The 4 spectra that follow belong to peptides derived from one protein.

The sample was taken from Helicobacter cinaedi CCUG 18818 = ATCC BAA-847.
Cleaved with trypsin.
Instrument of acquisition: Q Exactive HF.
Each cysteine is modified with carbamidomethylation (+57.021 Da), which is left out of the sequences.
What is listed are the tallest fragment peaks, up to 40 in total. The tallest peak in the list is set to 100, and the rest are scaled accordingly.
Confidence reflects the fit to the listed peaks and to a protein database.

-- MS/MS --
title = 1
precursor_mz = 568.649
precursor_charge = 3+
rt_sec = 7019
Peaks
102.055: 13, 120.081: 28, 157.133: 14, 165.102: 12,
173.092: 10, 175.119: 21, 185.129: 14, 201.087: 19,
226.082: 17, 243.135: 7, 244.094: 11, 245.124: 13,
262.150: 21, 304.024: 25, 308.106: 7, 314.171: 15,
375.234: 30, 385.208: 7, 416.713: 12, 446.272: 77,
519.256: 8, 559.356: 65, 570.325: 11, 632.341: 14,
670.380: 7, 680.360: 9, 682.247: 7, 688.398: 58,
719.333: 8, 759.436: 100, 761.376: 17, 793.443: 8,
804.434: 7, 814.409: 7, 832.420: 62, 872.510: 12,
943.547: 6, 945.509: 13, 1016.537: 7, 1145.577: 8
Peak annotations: 175.119 y1 +R, 262.150 y2 +S, 375.234 y3 +I, 446.272 y4 +A, 559.356 y5 +L, 688.398 y6 +E, 759.436 y7 +A, 872.510 y8 +I, 943.547 y9 +A, 519.256 b5, 632.341 b6 +I, 761.376 b7 +E, 832.420 b8 +A, 416.713 b8++, 945.509 b9 +I, 1016.537 b10 +A, 1145.577 b11 +E, 245.124 y2-NH3, 670.380 y6-H2O, 814.409 b8-H2O, 157.133 int. AI-CO, 173.092 int. EA-CO, 185.129 int. AI, 201.087 int. EA, 243.135 int. IE, 314.171 int. AIE, 385.208 int. AIEA, 102.055 imm. E, 120.081 imm. F
Best candidate: FDKGAIEAIAELAISR
Probability correct: 99%
Other candidates: none close

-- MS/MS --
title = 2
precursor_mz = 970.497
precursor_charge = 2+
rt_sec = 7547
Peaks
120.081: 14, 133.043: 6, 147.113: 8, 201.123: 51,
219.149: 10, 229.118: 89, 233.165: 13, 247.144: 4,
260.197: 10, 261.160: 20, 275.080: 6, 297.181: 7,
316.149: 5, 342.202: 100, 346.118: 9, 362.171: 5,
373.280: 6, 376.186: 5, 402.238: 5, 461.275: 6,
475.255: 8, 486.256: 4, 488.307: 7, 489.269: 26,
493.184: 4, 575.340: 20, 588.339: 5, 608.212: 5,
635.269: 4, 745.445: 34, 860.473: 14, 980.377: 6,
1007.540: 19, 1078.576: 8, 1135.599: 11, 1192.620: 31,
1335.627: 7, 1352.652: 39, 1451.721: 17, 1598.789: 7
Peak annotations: 147.113 y1 +K, 260.197 y2 +I, 373.280 y3 +I, 488.307 y4 +D, 575.340 y5 +S, 745.445 y7 +GL, 860.473 y8 +D, 1007.540 y9 +F, 1078.576 y10 +A, 1135.599 y11 +G, 1192.620 y12 +G, 1352.652 y13 +C, 1451.721 y14 +V, 1598.789 y15 +F, 229.118 b2 +DI, 342.202 b3 +L, 489.269 b4 +F, 588.339 b5 +V, 1335.627 y13-NH3, 201.123 a2, 461.275 a4, 219.149 int. FV-CO, 233.165 int. LF-CO, 247.144 int. FV, 261.160 int. LF, 275.080 int. CGG, 316.149 int. LSD, 346.118 int. CGGA, 120.081 imm. F, 133.043 imm. C(cam)
Best candidate: DILFVCGGAFDGLSDIIK
Probability correct: 99%
Other candidates: none close

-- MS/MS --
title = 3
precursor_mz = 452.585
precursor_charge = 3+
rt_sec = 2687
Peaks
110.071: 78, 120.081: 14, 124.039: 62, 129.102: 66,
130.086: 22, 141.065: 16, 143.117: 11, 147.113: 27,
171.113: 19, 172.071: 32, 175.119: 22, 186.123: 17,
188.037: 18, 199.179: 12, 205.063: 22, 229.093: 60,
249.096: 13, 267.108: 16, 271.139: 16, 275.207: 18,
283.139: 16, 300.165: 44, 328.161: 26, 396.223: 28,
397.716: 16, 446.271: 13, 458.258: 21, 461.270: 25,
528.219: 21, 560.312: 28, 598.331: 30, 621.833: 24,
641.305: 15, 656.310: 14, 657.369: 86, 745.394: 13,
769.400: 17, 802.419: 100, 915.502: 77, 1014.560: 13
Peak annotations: 147.113 y1 +K, 275.207 y2 +K, 461.270 y4 +GE, 598.331 y5 +H, 745.394 y6 +F, 802.419 y7 +G, 915.502 y8 +L, 458.258 y8++, 1014.560 y9 +V, 621.833 y12++ +GGN, 171.113 b2 +LG, 129.102 y1-H2O, 130.086 y1-NH3, 143.117 a2, 172.071 int. GN, 229.093 int. GGN, 271.139 int. GNV, 328.161 int. GGNV, 110.071 imm. H, 120.081 imm. F
Best candidate: LGGNVLGFHGEKK
Probability correct: 99%
Other candidates: none close

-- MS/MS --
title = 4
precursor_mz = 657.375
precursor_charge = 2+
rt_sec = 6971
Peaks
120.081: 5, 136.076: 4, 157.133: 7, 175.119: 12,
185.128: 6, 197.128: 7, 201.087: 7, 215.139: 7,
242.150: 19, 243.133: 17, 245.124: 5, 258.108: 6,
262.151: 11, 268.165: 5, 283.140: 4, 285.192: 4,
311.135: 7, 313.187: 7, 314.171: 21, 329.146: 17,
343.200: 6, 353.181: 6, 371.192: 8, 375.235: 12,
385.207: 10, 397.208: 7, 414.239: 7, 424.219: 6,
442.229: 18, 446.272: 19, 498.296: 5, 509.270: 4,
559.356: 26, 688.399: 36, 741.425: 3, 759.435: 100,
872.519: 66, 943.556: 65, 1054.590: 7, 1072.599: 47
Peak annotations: 175.119 y1 +R, 262.151 y2 +S, 375.235 y3 +I, 446.272 y4 +A, 559.356 y5 +L, 688.399 y6 +E, 759.435 y7 +A, 872.519 y8 +I, 943.556 y9 +A, 1072.599 y10 +E, 242.150 b3 +GAI, 371.192 b4 +E, 442.229 b5 +A, 245.124 y2-NH3, 741.425 y7-H2O, 1054.590 y10-H2O, 353.181 b4-H2O, 424.219 b5-H2O, 343.200 a4, 157.133 int. AI-CO, 185.128 int. AI, 201.087 int. EA, 215.139 int. IE-CO, 243.133 int. IE, 314.171 int. AIE, 385.207 int. AIEA
Best candidate: GAIEAIAELAISR
Probability correct: 99%
Other candidates: none close

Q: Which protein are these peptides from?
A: ATP-dependent Clp protease ATP-binding subunit ClpX (clpX, A0AAI8ML48).

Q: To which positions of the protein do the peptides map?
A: DILFVCGGAFDGLSDIIK (252-269), LGGNVLGFHGEKK (272-284), FDKGAIEAIAELAISR (356-371), GAIEAIAELAISR (359-371).

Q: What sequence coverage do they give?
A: 11% of the protein: 47 of 427 residues.